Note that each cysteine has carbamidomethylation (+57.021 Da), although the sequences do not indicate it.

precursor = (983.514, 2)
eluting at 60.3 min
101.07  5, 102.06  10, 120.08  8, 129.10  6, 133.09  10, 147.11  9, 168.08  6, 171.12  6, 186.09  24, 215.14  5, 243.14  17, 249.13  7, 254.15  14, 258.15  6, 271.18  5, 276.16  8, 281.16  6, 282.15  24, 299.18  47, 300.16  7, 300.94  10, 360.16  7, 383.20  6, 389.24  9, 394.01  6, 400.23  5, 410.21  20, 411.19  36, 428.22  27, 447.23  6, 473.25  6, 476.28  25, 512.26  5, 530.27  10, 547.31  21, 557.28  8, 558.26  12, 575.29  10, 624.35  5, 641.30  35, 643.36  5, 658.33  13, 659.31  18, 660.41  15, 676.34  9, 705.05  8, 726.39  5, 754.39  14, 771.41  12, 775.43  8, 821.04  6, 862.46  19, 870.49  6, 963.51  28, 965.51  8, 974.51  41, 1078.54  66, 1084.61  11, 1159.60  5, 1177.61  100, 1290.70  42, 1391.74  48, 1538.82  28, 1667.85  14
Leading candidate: QGLEFTIVDTSDLASLEK
Match confidence: 99%
Chemical formula: C86H140N20O32 | Calculated monoisotopic mass: 1964.9943 Da | Measured neutral mass: 1965.013 Da
What each peak is: [(1177.61, "y11"), (1078.54, "y10"), (1391.74, "y13"), (299.18, "b3"), (1290.70, "y12"), (974.51, "p-H2O++"), (411.19, "b4-NH3"), (963.51, "y9"), (1538.82, "y14"), (428.22, "b4"), (476.28, "y4"), (282.15, "b3-NH3"), (186.09, "b2"), (547.31, "y5"), (410.21, "b4-H2O"), (862.46, "y8"), (659.31, "b6-NH3"), (243.14, "int LE"), (660.41, "y6"), (1667.85, "y15"), (658.33, "b6-H2O"), (771.41, "b7-H2O"), (558.26, "b5-NH3"), (575.29, "b5"), (102.06, "immonium E"), (676.34, "b6"), (147.11, "y1"), (389.24, "y3"), (775.43, "y7"), (557.28, "b5-H2O"), (276.16, "y2"), (120.08, "immonium F"), (249.13, "int FT"), (870.49, "b8-H2O"), (168.08, "b2-H2O"), (129.10, "y1-H2O"), (258.15, "y2-H2O"), (171.12, "int GL"), (281.16, "b3-H2O"), (447.23, "int GLEF"), (271.18, "a3"), (400.23, "a4"), (215.14, "int TI"), (101.07, "a1"), (1159.60, "y11-H2O")]

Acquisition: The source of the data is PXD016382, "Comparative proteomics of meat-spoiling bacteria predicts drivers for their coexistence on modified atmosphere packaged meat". Experimental condition: material: bacterial cells; medium: meat simulation medium; time: exponential growth phase. The peptides result from digestion with trypsin. Acquisition details: instrument Q Exactive HF-X, fragmentation HCD.